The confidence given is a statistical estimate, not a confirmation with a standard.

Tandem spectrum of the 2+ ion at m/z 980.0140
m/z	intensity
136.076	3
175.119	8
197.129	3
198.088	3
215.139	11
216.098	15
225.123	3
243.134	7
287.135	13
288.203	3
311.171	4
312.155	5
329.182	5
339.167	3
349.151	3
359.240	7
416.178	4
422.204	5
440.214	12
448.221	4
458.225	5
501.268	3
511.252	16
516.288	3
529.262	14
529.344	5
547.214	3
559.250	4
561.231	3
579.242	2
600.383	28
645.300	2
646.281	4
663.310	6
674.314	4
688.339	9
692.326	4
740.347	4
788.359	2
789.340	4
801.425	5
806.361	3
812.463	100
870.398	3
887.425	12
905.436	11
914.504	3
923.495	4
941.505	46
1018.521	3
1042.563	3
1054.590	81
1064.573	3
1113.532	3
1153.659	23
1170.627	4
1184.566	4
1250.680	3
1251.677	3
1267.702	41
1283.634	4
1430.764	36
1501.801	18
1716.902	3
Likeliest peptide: EISQAYNVLEPDAGIALR, 0.99
Mods: none
Error: +1.3 ppm
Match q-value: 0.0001
Protein: Putative peroxiredoxin sll0755 (sll0755, Q55624)
Residues: 109-126
Organism: Synechocystis sp.
Assignments:
mz,ion
136.076,imm Y
175.119,y1
198.088,internal-SQ-H2O
215.139,a2
216.098,internal-SQ
225.123,b2-H2O
243.134,b2
287.135,internal-SQA
288.203,y2
311.171,internal-ISQ-H2O
312.155,b3-H2O
329.182,internal-ISQ
349.151,internal-AYN
359.240,y3
440.214,b4-H2O
448.221,internal-AYNV
458.225,b4
501.268,a5
511.252,b5-H2O
529.262,b5
529.344,y5
600.383,y6
674.314,b6-H2O
692.326,b6
788.359,b7-H2O
789.340,b7-NH3
806.361,b7
812.463,y8
887.425,b8-H2O
905.436,b8
923.495,y9-H2O
941.505,y9
1018.521,b9
1054.590,y10
1153.659,y11
1250.680,y12-NH3
1251.677,y12-NH3 13C
1267.702,y12
1430.764,y13
1501.801,y14
1716.902,y16

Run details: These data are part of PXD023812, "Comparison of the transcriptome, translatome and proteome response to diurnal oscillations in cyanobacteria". Taxon: Synechocystis sp. PCC 6803 substr. GT-I. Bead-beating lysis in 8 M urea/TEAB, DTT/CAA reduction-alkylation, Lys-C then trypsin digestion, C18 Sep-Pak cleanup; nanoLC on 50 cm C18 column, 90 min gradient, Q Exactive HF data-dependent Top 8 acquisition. Sample conditions: strain: PCC 6803 substrain GT-I; material: cells; medium: BG-11; setting: turbidostat photobioreactor, artificial day-night light regime, 7% CO2. Cleavage enzyme: trypsin. The mass spectrometer used was Q Exactive HF, with HCD as the fragmentation method.